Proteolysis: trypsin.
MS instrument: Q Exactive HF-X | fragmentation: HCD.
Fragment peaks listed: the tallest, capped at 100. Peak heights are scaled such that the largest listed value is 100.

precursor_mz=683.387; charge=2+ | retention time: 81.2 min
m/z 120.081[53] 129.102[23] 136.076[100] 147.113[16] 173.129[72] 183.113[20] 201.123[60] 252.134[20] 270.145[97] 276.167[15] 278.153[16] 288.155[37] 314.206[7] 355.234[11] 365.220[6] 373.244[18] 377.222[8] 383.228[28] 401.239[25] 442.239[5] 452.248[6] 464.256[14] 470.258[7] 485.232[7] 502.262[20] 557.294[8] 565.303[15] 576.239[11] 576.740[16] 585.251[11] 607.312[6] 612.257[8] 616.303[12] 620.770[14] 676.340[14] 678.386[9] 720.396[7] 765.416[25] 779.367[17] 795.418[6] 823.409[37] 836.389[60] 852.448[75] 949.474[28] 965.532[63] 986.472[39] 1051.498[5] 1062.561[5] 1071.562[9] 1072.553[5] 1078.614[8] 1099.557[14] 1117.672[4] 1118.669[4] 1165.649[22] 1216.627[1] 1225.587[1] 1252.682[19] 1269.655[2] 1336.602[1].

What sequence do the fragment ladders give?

Taking the precursor at m/z 683.387 with its charge of 2+, we get a neutral mass of 1364.759 Da.

Here is the y series, read from the C-terminus and starting from water plus a proton (19.018):
y1 147.113: +128.095 = K
y2 278.153: +131.040 = M
y3 377.222: +99.069 = V
y4 464.256: +87.034 = S
y5 565.303: +101.047 = T
y6 678.386: +113.083 = L/I
y7 765.416: +87.030 = S
y8 852.448: +87.032 = S
y9 965.532: +113.084 = L/I
y10 1078.614: +113.082 = L/I
y11 1165.649: +87.035 = S
y12 1252.682: +87.033 = S
From the last y ion to the intact peptide (MH+): 113.08 = L/I

b ladder from the N-terminus, baseline proton = 1.007:
b2 201.123: +200.116 = perhaps L/I + S, or T + V (order unknown)
b3 288.155: +87.032 = S
b4 401.239: +113.084 = L/I

We match the spectrum to ISSILSSLTSVMK, calculated mass 1364.759 Da. Note that the steps do not separate L from I.

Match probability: 0.99
Explained peaks: y1-H2O+ 129.102 | y1+ 147.113 | a2+ 173.129 | b2-H2O+ 183.113 | b2+ 201.123 | b3-H2O+ 270.145 | y2+ 278.153 | b3+ 288.155 | int(SIL) 314.206 | a4+ 373.244 | y3+ 377.222 | b4-H2O+ 383.228 | b4+ 401.239 | y4+ 464.256 | y5+ 565.303 | y6+ 678.386 | y7+ 765.416 | y8+ 852.448 | y9+ 965.532 | y10+ 1078.614 | y11+ 1165.649 | y12+ 1252.682